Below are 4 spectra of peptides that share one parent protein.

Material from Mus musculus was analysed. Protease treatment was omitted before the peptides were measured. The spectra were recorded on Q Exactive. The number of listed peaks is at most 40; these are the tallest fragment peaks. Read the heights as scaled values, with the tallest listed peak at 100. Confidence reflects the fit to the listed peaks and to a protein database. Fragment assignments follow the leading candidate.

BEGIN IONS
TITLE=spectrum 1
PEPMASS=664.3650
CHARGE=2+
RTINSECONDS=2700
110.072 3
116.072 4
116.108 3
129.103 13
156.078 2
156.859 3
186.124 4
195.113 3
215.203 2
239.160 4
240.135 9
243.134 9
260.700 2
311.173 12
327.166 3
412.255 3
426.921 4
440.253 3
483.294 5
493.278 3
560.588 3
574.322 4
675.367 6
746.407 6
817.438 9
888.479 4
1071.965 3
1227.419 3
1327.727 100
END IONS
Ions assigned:
* 574.32 = y5
* 675.37 = y6
* 746.41 = y7
* 817.44 = y8
* 888.48 = y9
* 240.14 = b2
* 327.17 = b3
* 440.25 = b4
* 243.13 = y2-H2O
* 493.28 = b5-H2O
* 412.26 = a4
* 1327.73 = precursor
First choice: [Gln->pyro-Glu]-QKSLAAATGKQEL [near certain, 99%]

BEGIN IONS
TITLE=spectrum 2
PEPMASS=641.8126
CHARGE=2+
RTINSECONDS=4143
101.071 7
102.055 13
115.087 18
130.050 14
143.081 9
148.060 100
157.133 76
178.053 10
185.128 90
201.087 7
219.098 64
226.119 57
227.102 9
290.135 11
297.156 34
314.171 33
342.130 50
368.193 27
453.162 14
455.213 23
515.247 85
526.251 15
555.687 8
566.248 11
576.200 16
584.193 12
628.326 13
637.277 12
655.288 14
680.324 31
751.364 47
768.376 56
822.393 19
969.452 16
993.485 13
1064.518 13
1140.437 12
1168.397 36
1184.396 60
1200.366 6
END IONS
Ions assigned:
* 148.06 = y1
* 219.10 = y2
* 290.14 = y3
* 515.25 = y5
* 628.33 = y6
* 969.45 = y9
* 185.13 = b2
* 314.17 = b3
* 655.29 = b6
* 768.38 = b7
* 993.49 = b9
* 1064.52 = b10
* 130.05 = y1-H2O
* 201.09 = y2-H2O
* 637.28 = b6-H2O
* 157.13 = a2
* 115.09 = int(AA-CO)
* 143.08 = int(AA)
* 226.12 = int(PQ)
* 227.10 = int(EP)
* 297.16 = int(PQA)
* 342.13 = int(PED)
* 368.19 = int(PQAA)
* 455.21 = int(PEDL)
* 680.32 = int(PEDLPQ)
* 101.07 = immonium Q
* 102.06 = immonium E
First choice: ALEPEDLPQAAE [near certain, 98%]

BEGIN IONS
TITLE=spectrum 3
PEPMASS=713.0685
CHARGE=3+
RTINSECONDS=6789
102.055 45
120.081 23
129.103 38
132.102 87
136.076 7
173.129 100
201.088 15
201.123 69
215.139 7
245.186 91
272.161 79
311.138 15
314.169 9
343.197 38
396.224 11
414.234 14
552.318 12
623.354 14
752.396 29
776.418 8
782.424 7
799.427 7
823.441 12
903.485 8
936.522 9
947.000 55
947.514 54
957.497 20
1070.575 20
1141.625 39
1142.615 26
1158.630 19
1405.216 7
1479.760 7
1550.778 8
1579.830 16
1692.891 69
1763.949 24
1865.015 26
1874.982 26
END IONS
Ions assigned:
* 132.10 = y1
* 245.19 = y2
* 201.12 = b2
* 272.16 = b3
* 343.20 = b4
* 414.23 = b5
* 957.50 = b10
* 1070.58 = b11
* 1141.63 = b12
* 1579.83 = b15
* 1763.95 = b17
* 947.00 = b18(2+)
* 396.22 = b5-H2O
* 1874.98 = b18-H2O
* 173.13 = a2
* 201.09 = int(AE)
* 311.14 = int(YF)
* 314.17 = int(ELA)
* 552.32 = int(KYFL)
* 102.06 = immonium E
* 120.08 = immonium F
* 136.08 = immonium Y
First choice: SLAAATGKQELAKYFLAELL [near certain, 99%]

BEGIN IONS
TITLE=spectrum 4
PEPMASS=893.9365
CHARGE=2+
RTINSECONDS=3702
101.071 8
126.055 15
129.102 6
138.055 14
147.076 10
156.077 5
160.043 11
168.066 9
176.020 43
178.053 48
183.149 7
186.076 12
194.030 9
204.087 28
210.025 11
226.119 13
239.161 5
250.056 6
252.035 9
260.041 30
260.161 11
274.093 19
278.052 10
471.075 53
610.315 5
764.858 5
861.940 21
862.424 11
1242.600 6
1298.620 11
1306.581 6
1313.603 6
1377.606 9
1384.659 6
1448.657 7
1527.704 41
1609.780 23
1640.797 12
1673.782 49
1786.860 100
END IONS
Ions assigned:
* 147.08 = y1
* 260.16 = y2
* 1306.58 = y10
* 1377.61 = y11
* 1448.66 = y12
* 1673.78 = y14
* 610.32 = b6
* 1527.70 = b13
* 1640.80 = b14
* 1384.66 = y12-CH4SO
* 1609.78 = y14-CH4SO
* 183.15 = a2
* 1786.86 = precursor
* 101.07 = immonium Q
First choice: LPQAAEQDEM[Oxidation]RLELQ [near certain, 99%]

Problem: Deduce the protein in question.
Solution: Somatostatin (Sst, P60041).

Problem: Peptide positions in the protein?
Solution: QKSLAAATGKQEL (36-48), SLAAATGKQELAKYFLAELL (38-57), ALEPEDLPQAAE (67-78), LPQAAEQDEMRLELQ (73-87).

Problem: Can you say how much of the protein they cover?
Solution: In residues: 43 of 116, or 37%.